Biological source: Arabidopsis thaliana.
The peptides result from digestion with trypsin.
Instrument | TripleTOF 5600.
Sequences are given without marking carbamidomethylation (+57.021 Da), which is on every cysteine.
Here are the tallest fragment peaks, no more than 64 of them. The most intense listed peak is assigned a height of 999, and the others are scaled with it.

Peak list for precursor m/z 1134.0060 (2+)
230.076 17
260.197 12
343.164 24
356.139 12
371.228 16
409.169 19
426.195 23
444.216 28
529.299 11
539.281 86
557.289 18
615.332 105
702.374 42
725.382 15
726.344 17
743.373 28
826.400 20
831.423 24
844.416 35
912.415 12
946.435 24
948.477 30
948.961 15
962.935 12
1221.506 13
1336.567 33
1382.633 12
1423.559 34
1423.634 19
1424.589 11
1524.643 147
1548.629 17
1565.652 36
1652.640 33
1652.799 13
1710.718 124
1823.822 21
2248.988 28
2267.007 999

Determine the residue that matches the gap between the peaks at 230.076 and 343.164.
It works out to 113.088, which fits leucine or isoleucine (L/I) (residue mass 113.084).

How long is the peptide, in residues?
Residue count: 19.

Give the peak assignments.
230.076 [b(2)] | 260.197 [y(2)] | 343.164 [b(3)] | 371.228 [y(3)-H2O] | 426.195 [b(4)-H2O] | 444.216 [b(4)] | 529.299 [a(5)] | 539.281 [b(5)-H2O] | 557.289 [b(5)] | 615.332 [y(5)] | 702.374 [y(6)] | 726.344 [b(6)-NH3] | 743.373 [b(6)] | 826.400 [b(7)-H2O] | 831.423 [y(7)] | 844.416 [b(7)] | 912.415 [y(15)++] | 946.435 [y(8)] | 962.935 [y(16)++] | 1336.567 [y(11)] | 1524.643 [y(13)] | 1548.629 [b(13)-NH3] | 1565.652 [b(13)] | 1710.718 [y(14)] | 1823.822 [y(15)] | 2267.007 [parent]

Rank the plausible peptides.
DNLTLWTSDM(ox)QDESPEEIK
Estimated confidence: confident, 99%

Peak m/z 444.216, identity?
The peak at m/z 444.216 belongs to b(4), i.e. the first 4 residues (DNLT), charge 1+.

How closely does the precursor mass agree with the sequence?
The computed m/z is 1134.0046; the error is therefore +1.2 ppm.

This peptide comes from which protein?
14-3-3-like protein GF14 phi (GRF4, P46077), residues 235 to 253; it is shared, with other genes numbering 2.

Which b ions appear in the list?
b2, b3, b4, b5, b6, b7 and b13.